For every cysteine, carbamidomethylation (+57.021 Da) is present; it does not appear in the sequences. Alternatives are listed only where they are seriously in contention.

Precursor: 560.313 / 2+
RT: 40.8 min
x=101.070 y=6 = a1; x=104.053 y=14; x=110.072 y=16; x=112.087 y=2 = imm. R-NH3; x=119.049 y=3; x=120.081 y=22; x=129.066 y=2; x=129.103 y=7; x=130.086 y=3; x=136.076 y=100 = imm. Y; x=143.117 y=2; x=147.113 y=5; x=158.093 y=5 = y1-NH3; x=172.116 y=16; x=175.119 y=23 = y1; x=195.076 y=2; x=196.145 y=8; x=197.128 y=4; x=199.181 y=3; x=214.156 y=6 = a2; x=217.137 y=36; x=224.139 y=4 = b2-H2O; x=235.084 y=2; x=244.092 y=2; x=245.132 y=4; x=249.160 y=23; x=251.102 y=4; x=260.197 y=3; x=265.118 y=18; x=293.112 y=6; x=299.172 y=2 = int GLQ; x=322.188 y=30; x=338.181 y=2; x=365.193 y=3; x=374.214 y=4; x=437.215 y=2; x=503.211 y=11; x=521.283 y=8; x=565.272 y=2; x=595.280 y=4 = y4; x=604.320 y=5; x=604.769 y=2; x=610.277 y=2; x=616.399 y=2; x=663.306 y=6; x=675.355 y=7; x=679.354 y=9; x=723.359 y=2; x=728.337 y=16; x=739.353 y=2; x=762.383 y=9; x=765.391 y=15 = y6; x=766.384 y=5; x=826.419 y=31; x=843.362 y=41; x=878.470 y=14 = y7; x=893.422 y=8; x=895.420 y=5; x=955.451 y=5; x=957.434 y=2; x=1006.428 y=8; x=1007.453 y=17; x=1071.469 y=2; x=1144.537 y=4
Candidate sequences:
1. QLIGLQYER	near certain
Modifications: none; Chemical formula: C50H82N14O15; Calculated monoisotopic mass: 1118.6084 Da; Share of listed intensity explained: 28%; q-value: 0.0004; Protein match: UvrABC system protein B (uvrB, S5ZWQ8); Observed mass: 1118.611 Da
Looks chimeric with: LYDYQDFR, charge 2, m/z 560.26; its peaks: y2 322.188, y3 437.215, y4 565.272, y5 728.337, y6 843.362, y7 1006.428

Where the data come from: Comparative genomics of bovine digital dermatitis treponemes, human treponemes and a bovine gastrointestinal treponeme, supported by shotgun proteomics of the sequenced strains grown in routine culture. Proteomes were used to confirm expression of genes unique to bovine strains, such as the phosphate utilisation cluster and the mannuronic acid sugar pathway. Experimental condition: organism: Treponema pedis; material: cell pellet. enzyme=trypsin. Measurements were performed with Q Exactive as the instrument.